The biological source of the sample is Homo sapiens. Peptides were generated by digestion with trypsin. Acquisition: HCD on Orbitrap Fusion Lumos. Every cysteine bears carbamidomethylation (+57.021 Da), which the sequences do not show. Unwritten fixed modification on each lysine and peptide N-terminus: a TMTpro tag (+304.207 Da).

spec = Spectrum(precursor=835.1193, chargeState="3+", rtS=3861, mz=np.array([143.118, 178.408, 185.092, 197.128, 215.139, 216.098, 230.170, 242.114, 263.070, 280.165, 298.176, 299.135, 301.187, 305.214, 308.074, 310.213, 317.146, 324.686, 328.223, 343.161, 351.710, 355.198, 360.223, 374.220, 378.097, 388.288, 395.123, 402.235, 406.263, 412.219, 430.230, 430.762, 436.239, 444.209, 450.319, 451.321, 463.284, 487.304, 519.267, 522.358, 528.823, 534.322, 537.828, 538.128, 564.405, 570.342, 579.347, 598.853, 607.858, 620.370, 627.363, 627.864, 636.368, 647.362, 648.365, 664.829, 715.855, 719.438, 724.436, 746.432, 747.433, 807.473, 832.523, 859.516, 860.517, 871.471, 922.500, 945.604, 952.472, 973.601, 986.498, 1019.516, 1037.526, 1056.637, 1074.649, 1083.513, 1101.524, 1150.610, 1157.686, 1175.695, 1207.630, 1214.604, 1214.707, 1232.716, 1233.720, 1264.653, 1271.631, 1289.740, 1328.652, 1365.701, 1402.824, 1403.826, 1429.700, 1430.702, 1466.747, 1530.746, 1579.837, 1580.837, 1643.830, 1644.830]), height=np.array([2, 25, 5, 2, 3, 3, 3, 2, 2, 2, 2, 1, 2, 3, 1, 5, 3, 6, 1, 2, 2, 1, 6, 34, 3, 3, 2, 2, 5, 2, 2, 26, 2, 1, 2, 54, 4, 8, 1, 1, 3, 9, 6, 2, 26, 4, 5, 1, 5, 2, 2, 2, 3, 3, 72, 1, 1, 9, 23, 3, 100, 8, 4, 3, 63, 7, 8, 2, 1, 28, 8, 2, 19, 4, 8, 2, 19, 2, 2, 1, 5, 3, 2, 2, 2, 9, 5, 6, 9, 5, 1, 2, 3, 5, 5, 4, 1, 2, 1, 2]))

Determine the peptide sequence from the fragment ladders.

The precursor m/z of 835.1193 at charge 3+ translates to a neutral mass of 2502.336 Da.

The y series goes from the C-terminus, and its starting value is water plus a proton (19.018):
y1 451.321: +432.303 = K(+304.21)
y2 564.405: +113.084 = L/I
y3 724.436: +160.031 = C(+57.02)
y4 871.471: +147.035 = M(+15.99)
y5 986.498: +115.027 = D
y6 1101.524: +115.026 = D
y7 1214.604: +113.080 = L/I
y8 1271.631: +57.027 = G
y9 1328.652: +57.021 = G
y10 1429.700: +101.048 = T
y11 1530.746: +101.046 = T
y12 1643.830: +113.084 = L/I
From the end of the y ladder to the whole peptide (MH+): 859.51 = unidentified residues

b series, reading in from the N-terminus, initial value a proton (1.007):
b1 406.263: +405.256 = T with the terminal +304.21
b2 463.284: +57.021 = G
b3 534.322: +71.038 = A
b4 648.365: +114.043 = N
b5 747.433: +99.068 = V
b6 860.517: +113.084 = L/I
b7 973.601: +113.084 = L/I
b8 1074.649: +101.048 = T
b9 1175.695: +101.046 = T
b10 1232.716: +57.021 = G
b11 1289.740: +57.024 = G
b12 1402.824: +113.084 = L/I

The matching sequence is TGANVILTTGGIDDM[Oxidation]CLK, which has a calculated mass of 2502.332 Da. The steps do not tell L from I, so the letters chosen there are not shown by the ladders.

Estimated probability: 99%
What each peak is: 451.321 [y1]; 564.405 [y2]; 724.436 [y3]; 871.471 [y4]; 436.239 [y4 2+]; 986.498 [y5]; 1101.524 [y6]; 1214.604 [y7]; 1271.631 [y8]; 1328.652 [y9]; 664.829 [y9 2+]; 1429.700 [y10]; 1530.746 [y11]; 1643.830 [y12]; 406.263 [b1]; 463.284 [b2]; 534.322 [b3]; 648.365 [b4]; 747.433 [b5]; 860.517 [b6]; 973.601 [b7]; 1074.649 [b8]; 1175.695 [b9]; 1232.716 [b10]; 1289.740 [b11]; 1402.824 [b12]; 807.473 [y4-CH4SO]; 922.500 [y5-CH4SO]; 1037.526 [y6-CH4SO]; 1083.513 [y6-H2O]; 1150.610 [y7-CH4SO]; 1207.630 [y8-CH4SO]; 1264.653 [y9-CH4SO]; 1365.701 [y10-CH4SO]; 1466.747 [y11-CH4SO]; 1579.837 [y12-CH4SO]; 1056.637 [b8-H2O]; 1157.686 [b9-H2O]; 1214.707 [b10-H2O]; 620.370 [a4]; 719.438 [a5]; 832.523 [a6]; 945.604 [a7]; 197.128 [int LT-H2O]; 215.139 [int LT]; 216.098 [int TGG]; 263.070 [int DM[Oxidation]]; 308.074 [int M[Oxidation]C]; 310.213 [int ILT-H2O]; 317.146 [int TTGG]; 328.223 [int ILT]; 343.161 [int GGID]; 378.097 [int DDM[Oxidation]]; 538.128 [int DDM[Oxidation]C]; 305.214 [whole tag]; 1233.720 [b10 isotope]; 1403.826 [b12 isotope]; 1430.702 [y10 isotope]; 1580.837 [y12-CH4SO isotope]; 1644.830 [y12 isotope]